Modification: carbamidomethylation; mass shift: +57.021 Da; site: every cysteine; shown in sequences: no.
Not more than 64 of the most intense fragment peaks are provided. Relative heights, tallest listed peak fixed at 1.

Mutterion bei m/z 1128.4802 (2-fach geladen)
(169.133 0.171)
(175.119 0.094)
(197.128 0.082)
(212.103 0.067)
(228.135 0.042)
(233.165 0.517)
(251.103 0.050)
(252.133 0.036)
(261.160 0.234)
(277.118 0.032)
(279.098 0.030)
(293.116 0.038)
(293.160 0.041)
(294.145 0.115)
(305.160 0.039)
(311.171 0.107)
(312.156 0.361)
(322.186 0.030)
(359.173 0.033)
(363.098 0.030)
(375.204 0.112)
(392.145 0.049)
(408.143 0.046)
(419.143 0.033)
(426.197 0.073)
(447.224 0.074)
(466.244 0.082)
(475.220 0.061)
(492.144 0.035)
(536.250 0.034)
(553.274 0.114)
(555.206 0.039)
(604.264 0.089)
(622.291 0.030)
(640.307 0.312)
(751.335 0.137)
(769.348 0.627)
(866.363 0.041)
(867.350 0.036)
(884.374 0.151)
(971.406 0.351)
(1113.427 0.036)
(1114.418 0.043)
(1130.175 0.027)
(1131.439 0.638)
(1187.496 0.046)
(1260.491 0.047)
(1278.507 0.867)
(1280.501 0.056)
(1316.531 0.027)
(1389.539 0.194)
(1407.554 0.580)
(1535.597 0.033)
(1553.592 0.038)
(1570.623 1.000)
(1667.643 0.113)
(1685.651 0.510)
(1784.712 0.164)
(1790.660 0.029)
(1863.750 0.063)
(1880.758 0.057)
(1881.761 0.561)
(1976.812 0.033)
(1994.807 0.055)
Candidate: FINPVDYEFCSDESSGSFR (almost certain, 99%)
Monoisotopic mass: 2254.9477 Da
Explained intensity: 93%
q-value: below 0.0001
Order not fixed by the main ion series: F1-I2, G16-S17
Annotated peaks:
| m/z | ion |
|---|---|
| 169.133 | int(PV-CO) |
| 175.119 | y1 |
| 197.128 | int(PV) |
| 212.103 | int(NP) |
| 228.135 | int(IN) |
| 233.165 | a2 |
| 251.103 | int(DY-CO) |
| 261.160 | b2 |
| 277.118 | int(EF) |
| 279.098 | int(DY) |
| 293.116 | int(YE) |
| 305.160 | y2-NH3 |
| 311.171 | int(NPV) |
| 312.156 | int(PVD) |
| 322.186 | y2 |
| 363.098 | int(CSD) |
| 375.204 | b3 |
| 408.143 | int(DYE) |
| 419.143 | int(SDES) |
| 426.197 | int(NPVD) |
| 466.244 | y4 |
| 475.220 | int(PVDY) |
| 492.144 | int(CSDE) |
| 536.250 | y5-NH3 |
| 553.274 | y5 |
| 555.206 | int(DYEF) |
| 604.264 | int(PVDYE) |
| 622.291 | y6-H2O |
| 640.307 | y6 |
| 751.335 | y7-H2O |
| 769.348 | y7 |
| 866.363 | y8-H2O |
| 867.350 | y8-NH3 |
| 884.374 | y8 |
| 971.406 | y9 |
| 1113.427 | y10-H2O |
| 1114.418 | y10-NH3 |
| 1131.439 | y10 |
| 1260.491 | y11-H2O |
| 1278.507 | y11 |
| 1389.539 | y12-H2O |
| 1407.554 | y12 |
| 1553.592 | y13-NH3 |
| 1570.623 | y13 |
| 1667.643 | y14-H2O |
| 1685.651 | y14 |
| 1784.712 | y15 |
| 1863.750 | y16-H2O |
| 1881.761 | y16 |

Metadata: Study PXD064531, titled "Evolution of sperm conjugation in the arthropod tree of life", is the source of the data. Sample conditions: organism: Cuerna striata; material: spermatostyles (pooled from several males); extract: SDS-PAGE gel slice, in-gel tryptic digest; fraction: gel slice 2. The digesting enzyme was trypsin. Data were collected on Orbitrap Fusion Lumos.